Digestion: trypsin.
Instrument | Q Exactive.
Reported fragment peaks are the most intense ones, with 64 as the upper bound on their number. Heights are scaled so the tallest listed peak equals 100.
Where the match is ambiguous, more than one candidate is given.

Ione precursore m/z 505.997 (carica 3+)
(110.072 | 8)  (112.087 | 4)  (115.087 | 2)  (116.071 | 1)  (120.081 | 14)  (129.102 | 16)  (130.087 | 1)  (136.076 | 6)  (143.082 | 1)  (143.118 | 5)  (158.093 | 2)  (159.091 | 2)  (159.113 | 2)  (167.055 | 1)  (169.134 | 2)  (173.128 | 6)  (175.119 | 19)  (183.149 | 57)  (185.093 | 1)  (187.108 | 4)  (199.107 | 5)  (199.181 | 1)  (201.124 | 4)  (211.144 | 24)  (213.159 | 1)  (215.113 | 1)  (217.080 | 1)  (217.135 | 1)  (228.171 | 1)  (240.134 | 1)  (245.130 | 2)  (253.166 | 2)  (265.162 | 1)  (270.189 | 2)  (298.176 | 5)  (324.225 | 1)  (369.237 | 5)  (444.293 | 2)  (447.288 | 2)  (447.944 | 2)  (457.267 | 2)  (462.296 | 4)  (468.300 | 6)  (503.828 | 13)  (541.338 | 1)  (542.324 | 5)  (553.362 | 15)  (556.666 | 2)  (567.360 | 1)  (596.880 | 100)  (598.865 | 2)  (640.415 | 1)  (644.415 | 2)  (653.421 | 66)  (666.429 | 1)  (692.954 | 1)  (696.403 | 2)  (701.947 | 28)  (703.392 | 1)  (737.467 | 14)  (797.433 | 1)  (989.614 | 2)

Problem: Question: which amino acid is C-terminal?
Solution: Arginine (R)

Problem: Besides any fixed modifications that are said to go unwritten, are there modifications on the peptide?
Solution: No, nothing to report.

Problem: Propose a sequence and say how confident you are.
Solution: LPLSVLRPPVLVGR (0.99)

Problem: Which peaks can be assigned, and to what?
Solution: y11^2+ at 596.880 | y12^2+ at 653.421 | a2 at 183.149 | y13^2+ at 701.947 | b2 at 211.144 | y1 at 175.119 | y10^2+ at 553.362 | y7 at 737.467 | y9^2+ at 503.828 | int. LS-CO at 173.128 | y13^3+ at 468.300 | int. PLS at 298.176 | y7^2+ at 369.237 | int. LS at 201.124 | immonium R-NH3 at 112.087 | int. SV at 187.108 | y12-H2O^2+ at 644.415 | y1-NH3 at 158.093 | y8^2+ at 447.288 | int. SV-CO at 159.113 | y4 at 444.293 | y6 at 640.415 | int. VL at 213.159 | int. PLSVLR at 666.429 | y2-NH3 at 215.113 | b3 at 324.225